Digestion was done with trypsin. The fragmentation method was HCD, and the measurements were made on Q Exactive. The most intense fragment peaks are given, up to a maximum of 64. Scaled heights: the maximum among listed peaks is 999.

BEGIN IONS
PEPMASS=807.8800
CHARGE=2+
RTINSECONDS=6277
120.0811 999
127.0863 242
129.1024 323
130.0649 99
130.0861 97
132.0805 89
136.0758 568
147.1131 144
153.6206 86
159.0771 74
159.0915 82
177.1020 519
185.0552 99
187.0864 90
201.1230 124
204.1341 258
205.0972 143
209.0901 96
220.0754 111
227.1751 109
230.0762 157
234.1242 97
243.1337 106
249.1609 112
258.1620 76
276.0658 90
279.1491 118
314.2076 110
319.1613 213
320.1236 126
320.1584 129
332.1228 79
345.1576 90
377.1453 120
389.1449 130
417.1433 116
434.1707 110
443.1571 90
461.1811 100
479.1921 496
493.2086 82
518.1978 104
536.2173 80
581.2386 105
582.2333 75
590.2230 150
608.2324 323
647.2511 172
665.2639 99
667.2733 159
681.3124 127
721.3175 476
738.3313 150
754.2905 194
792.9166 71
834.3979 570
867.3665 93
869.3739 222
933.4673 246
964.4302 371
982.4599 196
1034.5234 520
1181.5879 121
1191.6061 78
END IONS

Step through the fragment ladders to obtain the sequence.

At charge 2+, a precursor m/z of 807.8800 gives a neutral mass of 1613.745 Da.

y series, C-terminal residue first, counted from water plus a proton (19.018):
y1 147.1131: +128.0953 = K
y2 204.1341: +57.0210 = G
y3 319.1613: +115.0272 = D
y4 479.1921: +160.0308 = C(+57.02)
y5 608.2324: +129.0403 = E
y6 721.3175: +113.0851 = L/I
y7 834.3979: +113.0804 = L/I
y8 933.4673: +99.0694 = V
y9 1034.5234: +101.0561 = T
y10 1181.5879: +147.0645 = F
Last y ion to MH+: 433.16 = a gap of unknown composition

b ions read from the N-terminal end; the starting point is a proton (1.007):
b2 205.0972: +204.0899 = a gap that fits F + G (order open)
b3 320.1236: +115.0264 = D
b4 434.1707: +114.0471 = N
b5 581.2386: +147.0679 = F

Putting the steps together: <gap 204.0899>DNFTVLLEC[+57.0215]DGK. This is not a full sequence. Any L could be I.

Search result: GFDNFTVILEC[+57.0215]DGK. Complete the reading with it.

Gap 204.0899 -> GF (204.090)
Calculated mass 1613.740 Da; observed 1613.745 Da.

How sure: high
Fragment assignments:
- 120.0811: F immonium
- 129.1024: y(1)-H2O
- 130.0861: y(1)-NH3
- 147.1131: y(1)
- 177.1020: a(2)
- 187.0864: b(2)-H2O
- 201.1230: internal-TV
- 204.1341: y(2)
- 205.0972: b(2)
- 227.1751: internal-IL
- 230.0762: internal-DN
- 243.1337: internal-LE
- 276.0658: internal-C[+57.0215]D
- 314.2076: internal-TVI
- 319.1613: y(3)
- 320.1236: b(3)
- 377.1453: internal-FDN
- 417.1433: b(4)-NH3
- 434.1707: b(4)
- 461.1811: y(4)-H2O
- 479.1921: y(4)
- 581.2386: b(5)
- 590.2230: y(5)-H2O
- 608.2324: y(5)
- 665.2639: b(6)-NH3
- 721.3175: y(6)
- 834.3979: y(7)
- 933.4673: y(8)
- 1034.5234: y(9)
- 1181.5879: y(10)